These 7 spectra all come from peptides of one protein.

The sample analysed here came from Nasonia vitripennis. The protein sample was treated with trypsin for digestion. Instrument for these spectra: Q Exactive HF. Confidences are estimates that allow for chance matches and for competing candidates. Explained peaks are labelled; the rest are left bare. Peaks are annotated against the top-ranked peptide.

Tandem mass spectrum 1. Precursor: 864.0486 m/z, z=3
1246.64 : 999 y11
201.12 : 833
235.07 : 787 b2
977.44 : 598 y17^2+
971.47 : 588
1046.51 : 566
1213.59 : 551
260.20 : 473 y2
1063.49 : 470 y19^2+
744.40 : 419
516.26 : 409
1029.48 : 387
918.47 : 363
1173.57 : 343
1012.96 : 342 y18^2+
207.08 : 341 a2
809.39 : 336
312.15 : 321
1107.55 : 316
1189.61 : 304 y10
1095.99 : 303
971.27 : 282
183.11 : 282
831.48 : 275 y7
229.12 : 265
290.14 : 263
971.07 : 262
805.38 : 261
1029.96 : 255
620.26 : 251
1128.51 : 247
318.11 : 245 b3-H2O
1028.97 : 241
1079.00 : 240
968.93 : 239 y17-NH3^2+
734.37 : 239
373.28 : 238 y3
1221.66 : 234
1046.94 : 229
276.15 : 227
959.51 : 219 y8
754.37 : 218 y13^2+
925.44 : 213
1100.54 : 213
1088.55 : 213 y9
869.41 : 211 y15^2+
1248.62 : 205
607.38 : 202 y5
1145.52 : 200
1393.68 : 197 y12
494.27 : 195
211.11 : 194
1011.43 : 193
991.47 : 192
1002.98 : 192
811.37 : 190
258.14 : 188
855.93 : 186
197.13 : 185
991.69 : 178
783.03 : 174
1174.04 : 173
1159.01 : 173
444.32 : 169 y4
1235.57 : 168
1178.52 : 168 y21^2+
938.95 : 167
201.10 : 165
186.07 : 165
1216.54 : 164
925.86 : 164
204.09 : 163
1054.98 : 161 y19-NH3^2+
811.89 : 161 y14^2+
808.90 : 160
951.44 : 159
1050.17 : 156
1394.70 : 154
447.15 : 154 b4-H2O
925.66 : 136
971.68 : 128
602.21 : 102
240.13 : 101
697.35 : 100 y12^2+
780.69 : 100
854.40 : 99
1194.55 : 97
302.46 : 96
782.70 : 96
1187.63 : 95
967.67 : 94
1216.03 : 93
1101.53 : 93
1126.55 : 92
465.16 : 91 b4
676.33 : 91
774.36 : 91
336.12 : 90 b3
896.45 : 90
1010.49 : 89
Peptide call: M[Oxidation]STETASEDDNFGTEQSHYAIIK [high]

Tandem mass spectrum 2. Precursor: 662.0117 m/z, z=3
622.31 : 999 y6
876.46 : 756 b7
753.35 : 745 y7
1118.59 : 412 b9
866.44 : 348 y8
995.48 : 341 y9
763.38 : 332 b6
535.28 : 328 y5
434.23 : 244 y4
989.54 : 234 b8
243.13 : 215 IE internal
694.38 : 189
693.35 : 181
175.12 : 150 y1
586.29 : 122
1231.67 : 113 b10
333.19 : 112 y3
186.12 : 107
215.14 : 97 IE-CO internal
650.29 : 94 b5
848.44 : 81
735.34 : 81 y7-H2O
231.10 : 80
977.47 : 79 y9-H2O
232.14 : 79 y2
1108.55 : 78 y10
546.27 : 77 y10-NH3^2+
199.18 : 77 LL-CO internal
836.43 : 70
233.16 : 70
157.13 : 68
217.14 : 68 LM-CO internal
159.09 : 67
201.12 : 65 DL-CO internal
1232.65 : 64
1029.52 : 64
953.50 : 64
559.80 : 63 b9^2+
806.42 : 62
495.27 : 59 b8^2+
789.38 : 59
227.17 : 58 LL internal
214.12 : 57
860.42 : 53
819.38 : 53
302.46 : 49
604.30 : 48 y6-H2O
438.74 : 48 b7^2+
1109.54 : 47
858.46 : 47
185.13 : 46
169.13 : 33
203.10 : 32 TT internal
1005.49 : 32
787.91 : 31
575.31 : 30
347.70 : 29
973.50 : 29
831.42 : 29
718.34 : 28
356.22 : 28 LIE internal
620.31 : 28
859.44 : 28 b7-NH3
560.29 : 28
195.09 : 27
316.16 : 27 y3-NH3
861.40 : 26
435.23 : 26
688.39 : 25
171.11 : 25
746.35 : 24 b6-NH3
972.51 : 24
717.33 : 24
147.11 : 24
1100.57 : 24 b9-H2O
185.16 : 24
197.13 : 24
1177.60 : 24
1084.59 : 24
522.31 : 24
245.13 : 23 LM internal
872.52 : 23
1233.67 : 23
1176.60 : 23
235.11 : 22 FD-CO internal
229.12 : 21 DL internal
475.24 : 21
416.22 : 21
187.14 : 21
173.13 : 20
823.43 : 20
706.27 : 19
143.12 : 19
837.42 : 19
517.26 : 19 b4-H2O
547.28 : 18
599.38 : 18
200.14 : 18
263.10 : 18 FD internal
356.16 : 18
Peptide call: KQMFDLLIELMSTTTGR [high]

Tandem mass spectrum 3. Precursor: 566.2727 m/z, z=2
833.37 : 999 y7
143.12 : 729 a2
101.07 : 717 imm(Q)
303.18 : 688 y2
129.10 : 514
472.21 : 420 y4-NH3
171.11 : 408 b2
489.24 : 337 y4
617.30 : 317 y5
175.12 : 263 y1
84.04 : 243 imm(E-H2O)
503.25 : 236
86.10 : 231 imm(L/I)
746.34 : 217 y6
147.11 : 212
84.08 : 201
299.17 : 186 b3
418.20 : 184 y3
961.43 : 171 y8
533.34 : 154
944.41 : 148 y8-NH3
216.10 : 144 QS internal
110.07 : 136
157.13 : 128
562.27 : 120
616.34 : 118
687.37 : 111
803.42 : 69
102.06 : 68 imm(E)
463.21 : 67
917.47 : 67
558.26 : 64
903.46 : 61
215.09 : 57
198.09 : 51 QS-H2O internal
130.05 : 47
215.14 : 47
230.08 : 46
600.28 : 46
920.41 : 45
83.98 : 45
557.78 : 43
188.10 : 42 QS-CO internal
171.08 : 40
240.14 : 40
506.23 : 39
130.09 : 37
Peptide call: GLQSEQADQR [high]

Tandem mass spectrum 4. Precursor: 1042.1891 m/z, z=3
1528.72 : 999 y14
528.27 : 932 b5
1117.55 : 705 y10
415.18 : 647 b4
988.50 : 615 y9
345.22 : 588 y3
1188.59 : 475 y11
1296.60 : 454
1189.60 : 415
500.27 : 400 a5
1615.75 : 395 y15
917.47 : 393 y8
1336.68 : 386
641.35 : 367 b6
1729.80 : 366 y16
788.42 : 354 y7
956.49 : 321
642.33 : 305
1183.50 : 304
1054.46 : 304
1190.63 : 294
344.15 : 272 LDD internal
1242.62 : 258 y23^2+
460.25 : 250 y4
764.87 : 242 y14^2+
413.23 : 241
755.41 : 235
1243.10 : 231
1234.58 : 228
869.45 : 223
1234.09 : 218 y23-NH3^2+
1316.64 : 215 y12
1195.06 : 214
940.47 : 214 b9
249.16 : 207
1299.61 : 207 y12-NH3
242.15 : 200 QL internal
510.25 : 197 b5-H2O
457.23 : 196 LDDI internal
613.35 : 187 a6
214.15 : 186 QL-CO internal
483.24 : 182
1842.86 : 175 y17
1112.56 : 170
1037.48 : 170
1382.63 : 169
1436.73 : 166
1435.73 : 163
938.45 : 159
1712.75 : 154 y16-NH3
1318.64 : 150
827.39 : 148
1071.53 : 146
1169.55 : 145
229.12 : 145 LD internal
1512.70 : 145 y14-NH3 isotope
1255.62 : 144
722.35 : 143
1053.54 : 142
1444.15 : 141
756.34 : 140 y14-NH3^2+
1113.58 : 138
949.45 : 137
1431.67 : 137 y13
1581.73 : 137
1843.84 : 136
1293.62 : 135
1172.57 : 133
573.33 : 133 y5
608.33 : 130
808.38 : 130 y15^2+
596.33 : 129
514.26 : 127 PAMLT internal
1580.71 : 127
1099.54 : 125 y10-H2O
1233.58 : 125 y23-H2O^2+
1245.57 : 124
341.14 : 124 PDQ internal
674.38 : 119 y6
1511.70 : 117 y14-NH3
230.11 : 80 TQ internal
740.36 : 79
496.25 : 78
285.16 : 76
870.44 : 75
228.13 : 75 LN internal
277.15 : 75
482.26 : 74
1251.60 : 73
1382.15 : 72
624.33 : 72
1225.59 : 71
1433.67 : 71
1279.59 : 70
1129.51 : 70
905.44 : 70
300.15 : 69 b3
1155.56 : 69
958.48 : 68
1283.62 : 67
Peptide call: ALDDILPAMLTQLNSPDQAEAENTLDGLR [high]

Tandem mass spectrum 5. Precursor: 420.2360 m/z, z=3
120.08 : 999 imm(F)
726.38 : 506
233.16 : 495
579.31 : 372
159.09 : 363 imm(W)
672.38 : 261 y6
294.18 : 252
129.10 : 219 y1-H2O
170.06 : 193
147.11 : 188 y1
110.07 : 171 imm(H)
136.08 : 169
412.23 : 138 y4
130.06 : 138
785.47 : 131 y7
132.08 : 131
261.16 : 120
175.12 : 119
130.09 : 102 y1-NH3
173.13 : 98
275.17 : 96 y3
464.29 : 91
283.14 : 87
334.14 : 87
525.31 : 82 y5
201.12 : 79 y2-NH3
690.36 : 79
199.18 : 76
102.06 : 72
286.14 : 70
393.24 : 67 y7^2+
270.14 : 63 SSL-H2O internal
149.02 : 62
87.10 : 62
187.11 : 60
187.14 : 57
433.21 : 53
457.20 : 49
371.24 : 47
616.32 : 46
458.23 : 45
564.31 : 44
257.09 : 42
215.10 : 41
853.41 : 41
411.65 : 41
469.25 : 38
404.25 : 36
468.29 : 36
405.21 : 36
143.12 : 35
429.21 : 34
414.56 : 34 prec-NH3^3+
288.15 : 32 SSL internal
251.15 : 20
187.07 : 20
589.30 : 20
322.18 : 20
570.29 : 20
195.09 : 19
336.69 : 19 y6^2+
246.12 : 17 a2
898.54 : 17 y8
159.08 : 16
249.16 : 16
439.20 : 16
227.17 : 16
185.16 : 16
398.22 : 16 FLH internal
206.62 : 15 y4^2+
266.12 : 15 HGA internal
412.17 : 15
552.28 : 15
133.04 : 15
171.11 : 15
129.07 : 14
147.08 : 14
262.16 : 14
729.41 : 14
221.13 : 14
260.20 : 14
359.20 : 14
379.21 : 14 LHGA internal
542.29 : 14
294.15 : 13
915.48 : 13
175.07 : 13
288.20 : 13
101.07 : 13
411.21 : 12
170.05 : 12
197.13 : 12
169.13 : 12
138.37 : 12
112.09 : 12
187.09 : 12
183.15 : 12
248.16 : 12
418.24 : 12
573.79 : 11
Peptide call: WSSLIFLHGAK [high]

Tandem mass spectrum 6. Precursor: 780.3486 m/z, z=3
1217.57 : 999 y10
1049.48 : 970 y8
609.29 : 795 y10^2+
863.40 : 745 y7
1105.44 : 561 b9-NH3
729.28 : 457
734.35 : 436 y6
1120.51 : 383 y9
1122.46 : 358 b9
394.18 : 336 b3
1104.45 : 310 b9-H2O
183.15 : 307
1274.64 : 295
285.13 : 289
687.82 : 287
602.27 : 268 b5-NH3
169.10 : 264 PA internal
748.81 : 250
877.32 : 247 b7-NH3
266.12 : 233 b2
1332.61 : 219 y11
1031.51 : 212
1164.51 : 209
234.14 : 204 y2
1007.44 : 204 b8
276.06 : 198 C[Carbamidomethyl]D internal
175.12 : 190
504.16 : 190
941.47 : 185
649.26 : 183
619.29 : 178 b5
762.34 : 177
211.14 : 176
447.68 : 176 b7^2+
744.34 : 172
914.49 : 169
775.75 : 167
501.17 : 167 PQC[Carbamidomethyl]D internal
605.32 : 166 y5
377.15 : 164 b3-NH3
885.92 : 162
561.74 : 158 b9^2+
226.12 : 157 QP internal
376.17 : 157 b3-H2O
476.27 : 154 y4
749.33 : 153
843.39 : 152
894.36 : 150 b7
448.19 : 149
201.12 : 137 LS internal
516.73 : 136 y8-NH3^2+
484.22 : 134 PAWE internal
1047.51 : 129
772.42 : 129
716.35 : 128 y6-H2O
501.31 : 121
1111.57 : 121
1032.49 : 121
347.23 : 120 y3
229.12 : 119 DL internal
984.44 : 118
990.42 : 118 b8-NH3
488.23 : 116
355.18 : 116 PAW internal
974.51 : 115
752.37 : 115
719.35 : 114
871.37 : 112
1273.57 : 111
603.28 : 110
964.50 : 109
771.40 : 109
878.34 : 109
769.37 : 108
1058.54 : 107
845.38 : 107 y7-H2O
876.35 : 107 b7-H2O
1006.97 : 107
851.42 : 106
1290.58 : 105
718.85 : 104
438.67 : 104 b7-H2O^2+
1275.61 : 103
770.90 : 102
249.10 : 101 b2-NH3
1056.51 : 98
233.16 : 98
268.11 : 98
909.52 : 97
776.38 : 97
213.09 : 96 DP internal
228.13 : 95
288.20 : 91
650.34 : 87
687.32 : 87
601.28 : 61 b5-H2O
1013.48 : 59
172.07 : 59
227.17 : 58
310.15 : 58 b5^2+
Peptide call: QHQPQC[Carbamidomethyl]DLDPAWEEEELSK [high]

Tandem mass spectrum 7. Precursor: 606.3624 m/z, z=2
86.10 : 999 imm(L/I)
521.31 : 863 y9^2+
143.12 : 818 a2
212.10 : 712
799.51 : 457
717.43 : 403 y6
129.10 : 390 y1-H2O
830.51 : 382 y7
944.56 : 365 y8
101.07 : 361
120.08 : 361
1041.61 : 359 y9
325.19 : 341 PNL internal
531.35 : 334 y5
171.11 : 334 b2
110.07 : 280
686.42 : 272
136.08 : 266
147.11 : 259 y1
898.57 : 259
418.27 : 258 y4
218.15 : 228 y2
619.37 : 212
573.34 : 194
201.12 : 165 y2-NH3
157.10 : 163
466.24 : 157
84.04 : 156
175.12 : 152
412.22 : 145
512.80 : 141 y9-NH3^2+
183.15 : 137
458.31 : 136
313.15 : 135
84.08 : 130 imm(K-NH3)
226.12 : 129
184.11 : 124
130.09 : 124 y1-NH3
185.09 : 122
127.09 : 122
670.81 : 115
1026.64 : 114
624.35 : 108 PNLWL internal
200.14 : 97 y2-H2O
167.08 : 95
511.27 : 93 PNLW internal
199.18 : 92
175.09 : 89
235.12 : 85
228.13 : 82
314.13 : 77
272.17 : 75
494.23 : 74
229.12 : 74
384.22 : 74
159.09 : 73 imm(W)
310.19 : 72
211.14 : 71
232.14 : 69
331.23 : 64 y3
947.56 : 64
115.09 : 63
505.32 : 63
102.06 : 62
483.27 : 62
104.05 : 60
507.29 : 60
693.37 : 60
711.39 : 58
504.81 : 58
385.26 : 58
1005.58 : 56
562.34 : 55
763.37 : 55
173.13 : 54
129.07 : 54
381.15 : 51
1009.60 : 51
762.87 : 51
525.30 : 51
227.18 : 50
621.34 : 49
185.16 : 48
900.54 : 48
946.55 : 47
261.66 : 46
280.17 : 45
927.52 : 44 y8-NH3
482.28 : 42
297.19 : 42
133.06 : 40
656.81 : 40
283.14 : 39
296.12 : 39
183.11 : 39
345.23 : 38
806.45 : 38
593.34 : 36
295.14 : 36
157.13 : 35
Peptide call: AVPNLWLSIAK [high]

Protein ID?
DAD domain-containing protein (A0A7M7M662).